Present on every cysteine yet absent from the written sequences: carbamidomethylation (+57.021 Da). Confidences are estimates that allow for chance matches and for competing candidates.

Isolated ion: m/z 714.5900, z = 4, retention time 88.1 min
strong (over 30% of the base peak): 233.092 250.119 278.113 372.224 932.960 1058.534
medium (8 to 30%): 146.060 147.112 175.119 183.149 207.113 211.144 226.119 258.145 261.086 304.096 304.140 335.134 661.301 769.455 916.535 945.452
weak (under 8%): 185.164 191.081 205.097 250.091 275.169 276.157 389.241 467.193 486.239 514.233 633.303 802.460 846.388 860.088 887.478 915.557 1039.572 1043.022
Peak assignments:
147.112 → y1
276.157 → y2
389.241 → y3
887.478 → y7
1043.022 → y17++
860.088 → y21+++
278.113 → b2
258.145 → y2-H2O
261.086 → b2-NH3
250.119 → a2
Peptide call: YNSFQMHLDSQQFLNDLRNDIEK
Certainty: fairly confident, 90%
PTMs: none | Chemical formula: C124H187N35O41S | Monoisotopic mass: 2854.3344 Da | Error: -1.2 ppm | Matched intensity: 32% | Bonds covered: 6 of 22 | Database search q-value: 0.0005 | Protein match: SEC24 homolog D, COPII coat complex component (SEC24D, A0AAA9TZY5) | Position in protein: 661-683 | Protein's organism: Bos taurus | Measured neutral mass: 2854.331 Da | Order not fixed by the main ion series: Y1-N2, S3-M6, H7-D16, L17-D20

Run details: The biological material was derived from Bos taurus. Recorded for this sample: material: anterior pituitary; time: 21 weeks of age. Digested with trypsin. MS instrument: Q Exactive HF | fragmentation: HCD.